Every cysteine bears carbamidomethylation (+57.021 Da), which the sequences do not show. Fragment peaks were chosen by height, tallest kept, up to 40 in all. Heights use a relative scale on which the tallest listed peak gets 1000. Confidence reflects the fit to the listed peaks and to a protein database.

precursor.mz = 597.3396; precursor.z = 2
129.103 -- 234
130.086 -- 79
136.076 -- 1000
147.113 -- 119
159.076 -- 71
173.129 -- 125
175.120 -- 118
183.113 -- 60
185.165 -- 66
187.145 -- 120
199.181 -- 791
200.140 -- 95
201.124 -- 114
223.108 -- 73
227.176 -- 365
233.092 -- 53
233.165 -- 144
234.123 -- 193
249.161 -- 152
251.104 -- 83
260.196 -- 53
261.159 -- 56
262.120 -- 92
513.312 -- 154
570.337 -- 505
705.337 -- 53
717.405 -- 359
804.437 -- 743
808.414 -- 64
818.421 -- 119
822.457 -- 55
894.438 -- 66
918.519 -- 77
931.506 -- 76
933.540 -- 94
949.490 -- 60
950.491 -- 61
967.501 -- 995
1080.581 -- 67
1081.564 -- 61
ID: LLYSFGPQIR
Confidence: almost certain, 99%
Modified residues: none
Calculated mass: 1192.6604 Da
Precursor mass error: +3.5 ppm
Matched intensity: 69%
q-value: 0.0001
Precursor neutral mass: 1192.665 Da
Stretches of unproven order: P7-I9
Identified fragments: 175.12 (y1) | 513.31 (y4) | 570.34 (y5) | 717.41 (y6) | 804.44 (y7) | 967.50 (y8) | 1080.58 (y9) | 227.18 (b2) | 949.49 (y8-H2O) | 199.18 (a2) | 223.11 (int. YS-CO) | 233.09 (int. YS-H2O) | 251.10 (int. YS) | 136.08 (Imm-Y) | 950.49 (y8-H2O M+1)

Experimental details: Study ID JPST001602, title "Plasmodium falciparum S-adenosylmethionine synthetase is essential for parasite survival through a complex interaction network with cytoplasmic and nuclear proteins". Sample conditions: organism: Plasmodium falciparum; strain: NF54; extract: streptavidin pull-down of biotinylated proteins; method: nanoLC-MS/MS Orbitrap Exploris 480 DDA positive mode. The protease here was trypsin. Fragmentation used: HCD.